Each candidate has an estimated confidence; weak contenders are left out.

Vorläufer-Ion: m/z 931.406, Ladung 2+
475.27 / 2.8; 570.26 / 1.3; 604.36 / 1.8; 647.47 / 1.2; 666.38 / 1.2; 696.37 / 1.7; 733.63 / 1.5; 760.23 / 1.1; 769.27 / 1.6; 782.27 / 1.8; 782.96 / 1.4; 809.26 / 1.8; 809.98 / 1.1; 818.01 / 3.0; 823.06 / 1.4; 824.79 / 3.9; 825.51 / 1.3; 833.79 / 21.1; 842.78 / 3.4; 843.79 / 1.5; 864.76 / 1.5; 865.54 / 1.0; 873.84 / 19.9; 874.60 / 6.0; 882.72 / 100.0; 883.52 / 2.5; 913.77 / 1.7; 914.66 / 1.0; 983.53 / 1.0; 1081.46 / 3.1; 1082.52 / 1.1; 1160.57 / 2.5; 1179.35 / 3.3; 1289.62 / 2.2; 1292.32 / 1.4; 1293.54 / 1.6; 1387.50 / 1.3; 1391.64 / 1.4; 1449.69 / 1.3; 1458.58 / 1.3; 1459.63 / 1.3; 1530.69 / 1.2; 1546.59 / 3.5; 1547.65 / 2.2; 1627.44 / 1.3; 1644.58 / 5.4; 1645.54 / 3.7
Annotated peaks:
y5 475.27
y10 1179.35
y15++ 818.01
b15 1644.58
y10-H3PO4 1081.46
y12-H3PO4 1293.54
b11-H3PO4 1160.57
b12-H3PO4 1289.62
precursor-H3PO4++ 882.72
y10-H3PO4 M+1 1082.52
b15 M+1 1645.54
Best candidate: NLAGDVIGT(ph)RT(ph)EAADAK - 0.99
Modifications: phosphorylation on T9 and phosphorylation on T11
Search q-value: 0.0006
Observed mass: 1860.797 Da
Residues whose order the peaks leave open: N1-L2, A3-I7, G8-E12, A13-D15, A16-K17

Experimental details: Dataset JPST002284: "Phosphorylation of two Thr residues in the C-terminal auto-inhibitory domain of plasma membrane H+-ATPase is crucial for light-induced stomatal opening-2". organism=Arabidopsis thaliana. Experimental condition: material: guard cell protoplasts; extract: phosphopeptide enrichment (HAMMOC titania). Cleaved with trypsin. The mass spectrometer was LTQ Orbitrap. Low-resolution MS/MS; allow 0.5 m/z on fragment masses.